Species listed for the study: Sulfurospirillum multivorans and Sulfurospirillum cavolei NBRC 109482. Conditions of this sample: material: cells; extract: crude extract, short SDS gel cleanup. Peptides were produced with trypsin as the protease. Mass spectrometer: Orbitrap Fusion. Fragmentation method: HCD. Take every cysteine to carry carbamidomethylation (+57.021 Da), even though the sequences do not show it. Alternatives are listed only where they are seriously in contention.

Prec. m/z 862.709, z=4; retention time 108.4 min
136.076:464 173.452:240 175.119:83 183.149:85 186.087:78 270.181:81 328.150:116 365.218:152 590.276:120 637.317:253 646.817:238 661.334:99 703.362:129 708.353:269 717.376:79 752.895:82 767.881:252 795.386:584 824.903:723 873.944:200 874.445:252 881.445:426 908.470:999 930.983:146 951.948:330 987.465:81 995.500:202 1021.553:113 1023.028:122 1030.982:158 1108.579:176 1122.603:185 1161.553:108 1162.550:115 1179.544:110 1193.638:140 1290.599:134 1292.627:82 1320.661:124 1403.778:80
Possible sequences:
1. VGLFEPIHGSAPDIAGQGIANPLATILSASMMLR (good)
Modified residues: none | Matched intensity: 46% | Backbone bonds with an ion: 15 of 33 | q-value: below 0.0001
What each peak is:
136.076 464 ?
173.452 240 ?
175.119 83 y1+
183.149 85 ?
186.087 78 int(GQ)
270.181 81 b3+
328.150 116 ?
365.218 152 ?
590.276 120 ?
637.317 253 y5+
646.817 238 ?
661.334 99 ?
703.362 129 ?
708.353 269 y6+
717.376 79 b14++
752.895 82 b15++
767.881 252 ?
795.386 584 y7+
824.903 723 ?
873.944 200 b18++
874.445 252 b18++ iso1
881.445 426 ?
908.470 999 y8+
930.983 146 ?
951.948 330 ?
987.465 81 ?
995.500 202 ?
1021.553 113 y9+
1023.028 122 b21++
1030.982 158 ?
1108.579 176 b11+
1122.603 185 y10+
1161.553 108 ?
1162.550 115 ?
1179.544 110 ?
1193.638 140 y11+
1290.599 134 ?
1292.627 82 ?
1320.661 124 b13+
1403.778 80 y13+